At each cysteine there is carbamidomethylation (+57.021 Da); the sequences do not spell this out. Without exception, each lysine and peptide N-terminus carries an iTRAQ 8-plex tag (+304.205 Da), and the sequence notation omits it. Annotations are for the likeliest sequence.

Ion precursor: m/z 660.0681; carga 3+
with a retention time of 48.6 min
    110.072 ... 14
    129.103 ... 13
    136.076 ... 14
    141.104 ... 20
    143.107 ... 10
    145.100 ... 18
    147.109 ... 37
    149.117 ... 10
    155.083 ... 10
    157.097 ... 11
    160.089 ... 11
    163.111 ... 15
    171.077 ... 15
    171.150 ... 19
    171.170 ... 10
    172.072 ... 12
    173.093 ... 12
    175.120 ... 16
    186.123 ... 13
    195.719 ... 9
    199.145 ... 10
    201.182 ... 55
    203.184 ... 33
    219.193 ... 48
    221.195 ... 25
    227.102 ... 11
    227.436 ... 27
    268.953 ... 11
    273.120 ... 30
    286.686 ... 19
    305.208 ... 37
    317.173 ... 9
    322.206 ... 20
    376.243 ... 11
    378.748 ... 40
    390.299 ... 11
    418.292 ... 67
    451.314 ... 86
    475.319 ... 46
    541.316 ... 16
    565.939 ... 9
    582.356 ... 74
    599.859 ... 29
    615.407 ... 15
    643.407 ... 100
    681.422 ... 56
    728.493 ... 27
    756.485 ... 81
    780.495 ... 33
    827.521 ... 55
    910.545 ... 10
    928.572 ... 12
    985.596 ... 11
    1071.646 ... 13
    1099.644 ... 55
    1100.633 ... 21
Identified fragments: {"643.407": "b4+", "451.314": "y1+", "756.485": "b5+", "582.356": "y2+", "418.292": "b1+", "681.422": "y3+", "1099.644": "b9+", "827.521": "b6+", "475.319": "b2+", "780.495": "y4+", "273.120": "internal TGN", "728.493": "a5+", "615.407": "a4+", "1071.646": "a9+", "173.093": "internal AT", "172.072": "internal GN", "928.572": "b7+", "390.299": "a1+", "985.596": "b8+", "199.145": "internal VV"}
Suggested sequence: LGPALATGNVVVMK, very strong
Mass error: -4.1 ppm
Backbone bonds with an ion: 12 of 13
From protein: aldehyde dehydrogenase (NAD(+)) (ALDH2, A0A8C2RNY7)
Position in protein: 199-212
Observed mass: 1977.182 Da
Stretches of unproven order: P3-A4

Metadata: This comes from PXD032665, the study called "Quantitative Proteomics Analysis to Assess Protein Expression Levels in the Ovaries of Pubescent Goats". Sampled organism(s): Capra hircus. Enzymatic digestion was performed using trypsin. MS/MS acquired on Q Exactive HF.